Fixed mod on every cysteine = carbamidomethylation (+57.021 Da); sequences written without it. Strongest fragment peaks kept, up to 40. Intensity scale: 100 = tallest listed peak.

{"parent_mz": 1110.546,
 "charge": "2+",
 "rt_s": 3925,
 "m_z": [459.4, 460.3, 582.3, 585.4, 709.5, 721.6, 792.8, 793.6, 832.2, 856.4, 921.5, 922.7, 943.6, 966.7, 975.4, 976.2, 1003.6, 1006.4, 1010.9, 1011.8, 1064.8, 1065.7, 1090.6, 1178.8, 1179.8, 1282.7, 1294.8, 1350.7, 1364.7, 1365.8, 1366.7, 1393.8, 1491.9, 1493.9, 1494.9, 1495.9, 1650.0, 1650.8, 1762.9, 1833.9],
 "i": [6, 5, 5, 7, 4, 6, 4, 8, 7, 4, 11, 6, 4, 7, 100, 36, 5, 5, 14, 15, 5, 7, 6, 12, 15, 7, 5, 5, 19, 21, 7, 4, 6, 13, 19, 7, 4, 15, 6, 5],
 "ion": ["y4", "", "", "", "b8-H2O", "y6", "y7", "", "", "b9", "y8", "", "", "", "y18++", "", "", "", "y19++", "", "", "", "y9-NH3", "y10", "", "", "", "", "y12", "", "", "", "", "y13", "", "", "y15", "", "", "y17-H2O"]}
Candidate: EAAPTTGVEGEAWEAYVALQK (confident)
Modifications: none
Monoisotopic mass: 2219.0746 Da
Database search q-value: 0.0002
Taxon: Trypanosoma brucei
Order taken from the database: E1-A2, P4-T6, G7-V8, G10-E11, A12-W13, Y16-V17, A18-K21

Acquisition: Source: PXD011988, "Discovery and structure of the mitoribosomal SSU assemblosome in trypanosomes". The sample derives from Trypanosoma brucei brucei TREU927. The sample: strain: TREU927; material: affinity-purified mitoribosomal small subunit assembly intermediate. Cleaved with trypsin. Acquisition was done on LTQ Orbitrap Elite. Low-resolution MS/MS; allow 0.5 m/z on fragment masses.